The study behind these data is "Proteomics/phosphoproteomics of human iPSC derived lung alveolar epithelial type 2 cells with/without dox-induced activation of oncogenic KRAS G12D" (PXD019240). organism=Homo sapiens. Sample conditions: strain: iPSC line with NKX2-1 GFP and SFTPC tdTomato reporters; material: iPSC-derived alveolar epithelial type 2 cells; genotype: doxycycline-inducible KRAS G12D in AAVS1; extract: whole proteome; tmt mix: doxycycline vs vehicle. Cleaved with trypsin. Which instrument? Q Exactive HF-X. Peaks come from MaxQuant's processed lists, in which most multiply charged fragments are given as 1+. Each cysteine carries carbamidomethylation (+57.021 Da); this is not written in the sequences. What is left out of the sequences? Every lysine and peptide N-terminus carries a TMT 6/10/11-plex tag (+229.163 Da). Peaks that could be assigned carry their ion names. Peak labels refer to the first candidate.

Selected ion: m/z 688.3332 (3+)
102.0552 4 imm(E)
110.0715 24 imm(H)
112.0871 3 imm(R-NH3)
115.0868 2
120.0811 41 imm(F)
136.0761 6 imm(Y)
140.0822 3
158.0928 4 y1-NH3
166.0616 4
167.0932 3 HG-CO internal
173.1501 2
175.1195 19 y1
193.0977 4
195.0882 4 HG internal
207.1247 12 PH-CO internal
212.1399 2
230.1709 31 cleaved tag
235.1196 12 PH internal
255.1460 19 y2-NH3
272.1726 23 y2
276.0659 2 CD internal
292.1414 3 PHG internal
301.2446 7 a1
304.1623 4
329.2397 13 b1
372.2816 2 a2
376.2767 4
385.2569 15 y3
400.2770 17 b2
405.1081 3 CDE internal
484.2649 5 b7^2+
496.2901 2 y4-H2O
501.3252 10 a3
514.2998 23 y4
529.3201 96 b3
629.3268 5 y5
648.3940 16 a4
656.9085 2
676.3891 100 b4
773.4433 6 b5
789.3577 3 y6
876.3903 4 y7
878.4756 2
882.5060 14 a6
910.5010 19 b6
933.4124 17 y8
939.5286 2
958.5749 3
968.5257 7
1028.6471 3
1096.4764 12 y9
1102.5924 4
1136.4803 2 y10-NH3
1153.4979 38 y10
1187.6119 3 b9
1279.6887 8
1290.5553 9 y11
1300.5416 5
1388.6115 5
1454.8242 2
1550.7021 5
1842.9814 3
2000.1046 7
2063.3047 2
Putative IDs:
- VAEFPHGYGSCDEIPR (0.99)
Calculated monoisotopic mass: 2061.9781 Da | Mass error: -0.2 ppm | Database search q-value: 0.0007 | Organism: Homo sapiens